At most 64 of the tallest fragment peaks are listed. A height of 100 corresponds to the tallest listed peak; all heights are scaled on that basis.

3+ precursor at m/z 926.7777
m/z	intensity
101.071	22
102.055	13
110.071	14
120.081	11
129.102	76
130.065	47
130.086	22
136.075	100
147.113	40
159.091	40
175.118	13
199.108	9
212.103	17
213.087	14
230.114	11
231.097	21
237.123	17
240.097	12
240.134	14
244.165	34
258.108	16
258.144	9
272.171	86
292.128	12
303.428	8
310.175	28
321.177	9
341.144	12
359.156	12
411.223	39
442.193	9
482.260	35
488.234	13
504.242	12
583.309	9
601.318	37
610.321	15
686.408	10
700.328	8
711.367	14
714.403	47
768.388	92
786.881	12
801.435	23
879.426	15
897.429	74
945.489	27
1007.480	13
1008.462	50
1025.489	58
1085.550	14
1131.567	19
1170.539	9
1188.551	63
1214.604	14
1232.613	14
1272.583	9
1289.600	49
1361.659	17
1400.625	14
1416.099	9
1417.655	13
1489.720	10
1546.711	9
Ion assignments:
imm. Q: 101.071
imm. E: 102.055
y1-H2O+: 129.102
y1-NH3+: 130.086
imm. Y: 136.075
y1+: 147.113
imm. W: 159.091
QT-H2O internal: 212.103
ET-H2O internal: 213.087
QT internal: 230.114
ET internal: 231.097
EQ-H2O internal: 240.097
b2-H2O+: 240.134
EQ internal: 258.108
b2+: 258.144
YQ internal: 292.128
y2+: 310.175
TEQ-H2O internal: 341.144
TEQ internal: 359.156
y3+: 411.223
y4+: 482.260
b4+: 488.234
y9-H2O++: 504.242
b5-H2O+: 583.309
b5+: 601.318
y5+: 610.321
a6+: 686.408
y12-H2O++: 700.328
y6+: 711.367
b6+: 714.403
y7+: 768.388
b14-H2O++: 786.881
b7+: 801.435
y8-H2O+: 879.426
y8+: 897.429
b9+: 945.489
y9-H2O+: 1007.480
y9-NH3+: 1008.462
y9+: 1025.489
b10+: 1131.567
y10-H2O+: 1170.539
y10+: 1188.551
b11-H2O+: 1214.604
b11+: 1232.613
y11-NH3+: 1272.583
y11+: 1289.600
b12+: 1361.659
y12-NH3+: 1400.625
y12+: 1417.655
b13+: 1489.720
y13+: 1546.711
Best candidate: KETEILSGSWTEQTYQEGTQATYK - 0.99
Chemical formula: C121H184N30O45; Calculated mass: 2777.3032 Da; Precursor error: +2.9 ppm; Intensity explained: 83%; Cleavages seen: 20 of 23; Residues whose order the peaks leave open: K1-E2, T3-E4, G8-S9

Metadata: The digest was prepared with trypsin. Recorded on Q Exactive HF-X.